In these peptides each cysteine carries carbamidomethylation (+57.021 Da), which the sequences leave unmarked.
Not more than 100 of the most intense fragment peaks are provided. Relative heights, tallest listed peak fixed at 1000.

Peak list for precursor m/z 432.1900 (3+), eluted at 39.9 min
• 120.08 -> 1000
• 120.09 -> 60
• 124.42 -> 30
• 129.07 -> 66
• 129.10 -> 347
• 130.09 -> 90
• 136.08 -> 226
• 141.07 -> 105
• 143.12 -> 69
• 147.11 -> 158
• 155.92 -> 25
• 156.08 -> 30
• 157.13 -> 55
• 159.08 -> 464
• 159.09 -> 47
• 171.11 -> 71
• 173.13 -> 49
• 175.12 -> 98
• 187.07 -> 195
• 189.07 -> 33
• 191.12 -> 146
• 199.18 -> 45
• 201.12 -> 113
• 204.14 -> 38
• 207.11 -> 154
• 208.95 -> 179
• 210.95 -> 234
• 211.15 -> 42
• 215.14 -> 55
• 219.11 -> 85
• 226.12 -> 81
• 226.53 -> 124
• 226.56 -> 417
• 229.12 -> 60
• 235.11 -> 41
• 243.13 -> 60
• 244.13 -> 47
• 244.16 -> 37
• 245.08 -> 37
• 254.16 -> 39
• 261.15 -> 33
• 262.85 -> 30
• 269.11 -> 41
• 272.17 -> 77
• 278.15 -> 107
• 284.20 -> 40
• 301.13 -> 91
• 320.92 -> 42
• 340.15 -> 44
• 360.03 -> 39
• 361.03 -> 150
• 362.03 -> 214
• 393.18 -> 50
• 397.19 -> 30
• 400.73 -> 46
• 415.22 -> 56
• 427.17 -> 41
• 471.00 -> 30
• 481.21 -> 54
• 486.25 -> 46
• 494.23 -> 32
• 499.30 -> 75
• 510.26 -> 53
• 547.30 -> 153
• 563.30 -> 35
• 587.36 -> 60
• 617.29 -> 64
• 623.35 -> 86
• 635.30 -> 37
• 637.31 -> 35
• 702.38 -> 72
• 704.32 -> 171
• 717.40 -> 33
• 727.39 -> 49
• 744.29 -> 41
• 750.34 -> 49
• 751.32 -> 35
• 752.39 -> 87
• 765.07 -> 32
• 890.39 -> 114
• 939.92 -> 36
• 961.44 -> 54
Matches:
  DAFAGESMAHMK | 99%
PTMs: none
Chemical formula: C54H83N15O18S2
Calculated mass: 1293.5482 Da
Matched intensity: 37%
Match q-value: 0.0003
From protein: Rubrerythrin (CBS1_00155, A0ABX5QPG5)
Protein's organism: Fervidobacterium changbaicum
Neutral mass: 1293.548 Da
Cleavage: one end was not made by the enzyme
Order not fixed by the main ion series: D1-A2, G5-E6
Peak assignments:
  147.11 y1 +K
  278.15 y2 +M
  415.22 y3 +H
  486.25 y4 +A
  617.29 y5 +M
  704.32 y6 +S
  890.39 y8 +GE
  961.44 y9 +A
  481.21 y9²⁺
  187.07 b2 +DA
  129.10 y1-H2O
  130.09 y1-NH3
  159.08 a2
  427.17 int(SMAH)
  120.08 imm F

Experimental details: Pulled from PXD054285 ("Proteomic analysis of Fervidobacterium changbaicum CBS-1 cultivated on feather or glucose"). Sample species: Fervidobacterium changbaicum. Proteins were cut into peptides with trypsin. Instrument | Orbitrap Exploris 480.